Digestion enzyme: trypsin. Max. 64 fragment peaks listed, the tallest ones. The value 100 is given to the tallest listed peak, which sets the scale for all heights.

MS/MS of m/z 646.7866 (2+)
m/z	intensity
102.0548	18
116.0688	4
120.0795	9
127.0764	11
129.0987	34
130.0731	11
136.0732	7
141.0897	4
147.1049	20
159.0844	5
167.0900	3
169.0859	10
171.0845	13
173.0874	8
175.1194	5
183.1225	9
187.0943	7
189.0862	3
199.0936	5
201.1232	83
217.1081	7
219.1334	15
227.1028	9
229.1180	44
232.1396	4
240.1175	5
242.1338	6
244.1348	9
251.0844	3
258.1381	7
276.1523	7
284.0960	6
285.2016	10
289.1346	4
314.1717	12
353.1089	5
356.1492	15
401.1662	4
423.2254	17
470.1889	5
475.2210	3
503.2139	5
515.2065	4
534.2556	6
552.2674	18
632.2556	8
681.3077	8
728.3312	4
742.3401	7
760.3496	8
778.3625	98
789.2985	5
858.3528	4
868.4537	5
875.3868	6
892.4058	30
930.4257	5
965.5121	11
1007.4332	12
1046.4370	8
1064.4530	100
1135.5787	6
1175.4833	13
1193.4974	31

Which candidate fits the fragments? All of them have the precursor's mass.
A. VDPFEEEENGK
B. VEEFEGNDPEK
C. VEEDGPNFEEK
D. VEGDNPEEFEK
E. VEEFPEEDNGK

D: VEGDNPEEFEK. Matching the b and y ions to the spectrum gives 1 for A, 4 for B, 5 for C, 12 for D and 3 for E.

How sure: confident
Interpreted peaks: 102.0548 = immonium E, 120.0795 = immonium F, 201.1232 = a2, 227.1028 = PE internal, 229.1180 = b2, 276.1523 = y2, 401.1662 = b4, 423.2254 = y3, 470.1889 = NPEE internal, 503.2139 = PEEF internal, 515.2065 = b5, 534.2556 = y4-H2O, 552.2674 = y4, 632.2556 = PEEFE internal, 681.3077 = y5, 760.3496 = y6-H2O, 778.3625 = y6, 875.3868 = y7-NH3, 892.4058 = y7, 1007.4332 = y8, 1046.4370 = y9-H2O, 1064.4530 = y9, 1175.4833 = y10-H2O, 1193.4974 = y10